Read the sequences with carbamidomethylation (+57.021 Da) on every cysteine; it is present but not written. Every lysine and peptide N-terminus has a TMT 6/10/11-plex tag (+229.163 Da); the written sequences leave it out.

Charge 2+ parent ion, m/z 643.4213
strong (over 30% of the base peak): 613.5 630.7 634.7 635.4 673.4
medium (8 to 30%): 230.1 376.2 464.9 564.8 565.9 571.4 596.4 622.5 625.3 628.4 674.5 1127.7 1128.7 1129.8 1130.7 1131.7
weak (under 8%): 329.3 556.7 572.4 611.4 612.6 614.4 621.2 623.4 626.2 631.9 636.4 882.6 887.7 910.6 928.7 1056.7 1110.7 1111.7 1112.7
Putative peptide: VQRPSLK
Chance of being right: 0.80
Neutral mass: 1284.828 Da
Ion assignments: 376.2 y(1)+, 673.4 y(4)+, 329.3 b(1)+, 613.5 b(3)+, 910.6 b(6)+, 596.4 b(3)-NH3+, 882.6 a(6)+, 634.7 precursor-H2O++, 614.4 b(3)+ iso1, 674.5 y(4)+ iso1

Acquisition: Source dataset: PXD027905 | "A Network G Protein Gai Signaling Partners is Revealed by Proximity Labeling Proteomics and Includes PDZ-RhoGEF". Organism(s): Homo sapiens. The digesting enzyme was trypsin. Spectra were recorded on Orbitrap Fusion using CID fragmentation. Fragments were measured at unit resolution, so match them within 0.5 m/z.